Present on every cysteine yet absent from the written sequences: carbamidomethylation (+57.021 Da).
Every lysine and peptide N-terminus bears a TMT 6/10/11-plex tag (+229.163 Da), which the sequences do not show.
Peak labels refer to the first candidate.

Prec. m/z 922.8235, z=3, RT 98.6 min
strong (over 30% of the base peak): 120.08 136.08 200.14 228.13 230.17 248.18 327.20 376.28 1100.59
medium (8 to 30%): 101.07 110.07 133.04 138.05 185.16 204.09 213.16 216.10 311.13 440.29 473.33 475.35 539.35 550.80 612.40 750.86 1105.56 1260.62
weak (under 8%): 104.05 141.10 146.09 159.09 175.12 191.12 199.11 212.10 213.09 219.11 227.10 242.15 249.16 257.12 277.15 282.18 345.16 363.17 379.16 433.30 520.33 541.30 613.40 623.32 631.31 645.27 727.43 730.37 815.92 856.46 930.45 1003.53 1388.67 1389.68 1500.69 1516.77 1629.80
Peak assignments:
* 101.07 = immonium Q
* 110.07 = immonium H
* 120.08 = immonium F
* 133.04 = immonium C(cam)
* 136.08 = immonium Y
* 230.17 = tag ion
* 363.17 = int. FSQ
* 376.28 = y1
* 379.16 = int. SQY
* 475.35 = y2
* 550.80 = y7^2+
* 612.40 = y3
* 727.43 = y4
* 856.46 = y5
* 1003.53 = y6
* 1100.59 = y7
* 1260.62 = y8
* 1388.67 = y9
* 1389.68 = y9 isotope
* 1516.77 = y10
* 1629.80 = y11
Sequences that fit: {"VLVAFSQYLQQCPFEDHVK": 0.99}
Elemental formula: C122[13C]8H198N28[15N]2O34S
Theoretical neutral mass: 2765.4617 Da
Mass error: -4.7 ppm
Matched intensity: 41%
Bonds covered: 11 of 18
Observed mass: 2765.449 Da
Specificity: one end was not made by the enzyme

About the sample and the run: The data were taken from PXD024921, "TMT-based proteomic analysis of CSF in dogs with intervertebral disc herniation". The sample material stems from Canis lupus familiaris. CSF proteins (35 µg) reduced, alkylated, acetone-precipitated, trypsin-digested, TMT 10-plex labelled with pooled internal standard (131); nano-LC on 50 cm PepMap C18, 120 min gradient, Q Exactive Plus positive DDA Top8. Sample details: material: cerebrospinal fluid; multiplexed groups: intervertebral disc herniation and healthy control, with pooled internal standard. Enzymatic digestion was performed using trypsin. The peptides were measured on Q Exactive Plus.